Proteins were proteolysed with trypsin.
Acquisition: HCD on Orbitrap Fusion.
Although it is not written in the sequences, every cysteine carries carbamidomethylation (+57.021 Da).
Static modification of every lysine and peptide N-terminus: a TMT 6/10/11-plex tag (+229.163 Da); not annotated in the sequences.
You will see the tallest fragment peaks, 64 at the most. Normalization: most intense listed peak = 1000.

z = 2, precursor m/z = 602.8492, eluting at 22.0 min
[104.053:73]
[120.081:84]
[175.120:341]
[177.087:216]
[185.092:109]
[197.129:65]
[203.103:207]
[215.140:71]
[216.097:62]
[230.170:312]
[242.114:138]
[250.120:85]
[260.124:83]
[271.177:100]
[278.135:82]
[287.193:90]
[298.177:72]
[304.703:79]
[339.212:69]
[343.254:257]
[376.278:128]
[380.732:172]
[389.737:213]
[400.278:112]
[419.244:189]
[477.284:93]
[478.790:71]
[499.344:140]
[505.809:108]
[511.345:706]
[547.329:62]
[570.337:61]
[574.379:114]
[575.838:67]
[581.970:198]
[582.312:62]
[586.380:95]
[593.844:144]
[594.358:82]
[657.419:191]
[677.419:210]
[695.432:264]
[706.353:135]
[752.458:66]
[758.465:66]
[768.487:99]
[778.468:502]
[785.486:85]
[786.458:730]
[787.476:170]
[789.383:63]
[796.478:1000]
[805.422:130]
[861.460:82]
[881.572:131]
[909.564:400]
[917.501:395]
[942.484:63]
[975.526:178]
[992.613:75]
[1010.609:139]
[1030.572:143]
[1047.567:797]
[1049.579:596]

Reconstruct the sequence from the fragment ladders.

The precursor's neutral mass is 1203.684 Da, given m/z 602.8492 and charge 2+.

y series read C-terminus first; origin at water plus a proton (19.018):
y1 175.120: +156.102 = R
y3 419.244: +244.124 = a mass that would fit F + P, or L/I + M
y? 706.353: +287.109 = a mass that would fit T + W
y? 805.422: +99.069 = V
From the last y ion up to MH+: 399.27 = a mass that would fit A + V, or G + L/I, after taking off the terminal +229.16

b series, read from the N-terminus, beginning at a proton (1.007):
b1 287.193: +286.186 = G with the terminal +229.16
b2 400.278: +113.085 = L/I
b3 499.344: +99.066 = V
b4 586.380: +87.036 = S
b5 657.419: +71.039 = A
b6 786.458: +129.039 = E
b7 917.501: +131.043 = M
b8 1030.572: +113.071 = L/I
Mass difference, last b ion to MH+ minus H2O: 156.11 = R

The spectrum is assigned to GLVSAEMLR, calculated mass 1203.685 Da. Telling L from I takes more than these masses.

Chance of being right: 0.99
Ions assigned:
M immonium 104.05
y1 175.12
intact tag 230.17
y2-NH3 271.18
b1 287.19
b2 400.28
y3 419.24
b3 499.34
b4 586.38
precursor-H2O++ 593.84
b5 657.42
y6 706.35
a6 758.47
b6 786.46
y7 805.42
b7 917.50
b8 1030.57